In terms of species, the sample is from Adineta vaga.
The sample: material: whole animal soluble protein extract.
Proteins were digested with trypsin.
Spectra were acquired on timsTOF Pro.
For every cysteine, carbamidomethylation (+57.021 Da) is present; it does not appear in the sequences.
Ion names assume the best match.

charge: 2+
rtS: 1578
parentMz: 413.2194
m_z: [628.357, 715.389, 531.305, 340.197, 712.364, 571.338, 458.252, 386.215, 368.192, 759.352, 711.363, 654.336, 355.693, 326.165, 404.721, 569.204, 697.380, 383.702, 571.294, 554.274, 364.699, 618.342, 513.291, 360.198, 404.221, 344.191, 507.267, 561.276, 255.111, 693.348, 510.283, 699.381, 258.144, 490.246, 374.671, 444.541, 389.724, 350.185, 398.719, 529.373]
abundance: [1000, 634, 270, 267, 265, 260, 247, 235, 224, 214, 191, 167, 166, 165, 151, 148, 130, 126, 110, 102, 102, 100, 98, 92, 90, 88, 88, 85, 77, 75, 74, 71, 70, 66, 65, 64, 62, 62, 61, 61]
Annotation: y3 +WRP = 458.25, y4 +L = 571.34, y5 +G = 628.36, y6 +S[Dehydrated] = 697.38, b3 +QS[Dehydrated]G = 255.11, b4 +L = 368.19, b5 +W = 554.27, b6^2+ +R = 355.69, b4-H2O = 350.19, b6-NH3 = 693.35, a4 = 340.20, precursor-H2O^2+ = 404.22, internal-GLWR = 513.29
Match: QS[Dehydrated]GLWRP
Estimated confidence: moderate, 75%